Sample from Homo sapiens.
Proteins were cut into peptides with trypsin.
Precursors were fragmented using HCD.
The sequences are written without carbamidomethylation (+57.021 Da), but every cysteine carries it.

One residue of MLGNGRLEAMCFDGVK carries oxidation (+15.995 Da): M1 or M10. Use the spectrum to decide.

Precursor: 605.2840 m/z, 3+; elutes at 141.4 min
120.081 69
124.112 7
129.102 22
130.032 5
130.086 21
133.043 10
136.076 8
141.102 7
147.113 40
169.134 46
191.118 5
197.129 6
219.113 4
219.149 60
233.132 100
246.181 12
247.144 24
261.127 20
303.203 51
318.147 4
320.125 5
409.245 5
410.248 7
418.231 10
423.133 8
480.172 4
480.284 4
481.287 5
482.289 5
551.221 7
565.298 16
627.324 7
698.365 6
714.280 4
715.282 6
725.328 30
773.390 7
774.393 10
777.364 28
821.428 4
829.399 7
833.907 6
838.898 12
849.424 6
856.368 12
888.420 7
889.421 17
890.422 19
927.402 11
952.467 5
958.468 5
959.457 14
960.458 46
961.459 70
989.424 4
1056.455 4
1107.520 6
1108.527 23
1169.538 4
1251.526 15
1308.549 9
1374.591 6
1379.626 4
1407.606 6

The modification must be on M1, not on M10, to fit b2 at 261.127, y14++ at 777.364 and y7 at 856.368. M1 carries the modification: M(ox)LGNGRLEAMCFDGVK.

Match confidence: firm
Fragment matches: 120.081: immonium F | 129.102: y1-H2O | 130.086: y1-NH3 | 133.043: immonium C(cam) | 147.113: y1 | 197.129: b2-CH4SO | 233.132: a2 | 246.181: y2 | 261.127: b2 | 303.203: y3 | 318.147: b3 | 320.125: int FDG | 418.231: y4 | 423.133: int CFD | 565.298: y5 | 725.328: y6 | 777.364: y14++ | 833.907: y15++ | 856.368: y7 | 927.402: y8 | 958.468: b9 | 1056.455: y9 | 1169.538: y10